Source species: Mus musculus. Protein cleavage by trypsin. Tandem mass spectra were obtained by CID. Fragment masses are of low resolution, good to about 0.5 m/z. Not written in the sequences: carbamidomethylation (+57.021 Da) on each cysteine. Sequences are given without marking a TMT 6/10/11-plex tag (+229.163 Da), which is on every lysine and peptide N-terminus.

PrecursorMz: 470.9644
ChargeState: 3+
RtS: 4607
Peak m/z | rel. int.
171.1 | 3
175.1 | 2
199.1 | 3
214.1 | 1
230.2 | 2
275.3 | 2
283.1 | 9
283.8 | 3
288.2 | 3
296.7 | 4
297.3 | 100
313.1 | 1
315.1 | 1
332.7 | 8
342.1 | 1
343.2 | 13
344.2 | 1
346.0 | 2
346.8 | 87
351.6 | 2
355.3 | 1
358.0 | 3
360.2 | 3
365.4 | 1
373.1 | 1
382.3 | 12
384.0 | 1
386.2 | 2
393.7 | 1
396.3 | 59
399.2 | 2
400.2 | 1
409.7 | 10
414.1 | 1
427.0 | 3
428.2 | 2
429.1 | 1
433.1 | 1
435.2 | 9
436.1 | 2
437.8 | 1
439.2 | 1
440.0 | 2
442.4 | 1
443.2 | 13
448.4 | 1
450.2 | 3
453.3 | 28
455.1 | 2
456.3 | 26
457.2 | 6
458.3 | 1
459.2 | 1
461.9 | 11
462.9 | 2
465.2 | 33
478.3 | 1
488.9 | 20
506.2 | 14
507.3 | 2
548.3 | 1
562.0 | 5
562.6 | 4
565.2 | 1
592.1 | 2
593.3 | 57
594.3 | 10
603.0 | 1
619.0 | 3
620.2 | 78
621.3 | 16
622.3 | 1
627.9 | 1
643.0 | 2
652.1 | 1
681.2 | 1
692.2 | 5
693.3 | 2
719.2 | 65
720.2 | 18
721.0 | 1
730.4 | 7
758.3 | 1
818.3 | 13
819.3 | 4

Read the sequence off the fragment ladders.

The precursor appears at m/z 470.9644 with charge 3+; its neutral mass is 1409.871 Da.

The y ladder begins at 19.018 (water plus a proton) and is read from the C-terminus:
y1 175.1: +156.1 = R
y3 435.2: +260.1 = a gap, perhaps E + M, or F + L/I, or L/I + M(+15.99), or P + Y
y4 506.2: +71.0 = A
y5 620.2: +114.0 = N
y6 719.2: +99.0 = V
y7 818.3: +99.1 = V
Intact peptide (MH+) less the final y ion: 592.6 = an open gap

Start at 1.007 (a proton) and follow the b series from the N-terminus:
b1 343.2: +342.2 = L/I with the terminal +229.16
b2 456.3: +113.1 = L/I
b3 593.3: +137.0 = H
b4 692.2: +98.9 = V

Reading, N- to C-terminus: LLHVVNA<gap 260.1>R (unresolved stretches are given as masses). Any L could be I.

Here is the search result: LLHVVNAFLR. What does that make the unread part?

FL weighs 260.152, for the gap of 260.1.
Whole peptide: calculated 1409.871 Da, measured 1409.871.

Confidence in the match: confident
Marked peaks:
175.1  y1+
297.3  b3++
343.2  b1+
346.8  b4++
360.2  y6++
396.3  b5++
409.7  y7++
435.2  y3+
436.1  y3+ M+1
453.3  b6++
456.3  b2+
457.2  b2+ M+1
465.2  prec-H2O+++
488.9  b7++
506.2  y4+
507.3  y4+ M+1
593.3  b3+
594.3  b3+ M+1
619.0  b9++
620.2  y5+
621.3  y5+ M+1
692.2  b4+
693.3  b4+ M+1
719.2  y6+
720.2  y6+ M+1
818.3  y7+
819.3  y7+ M+1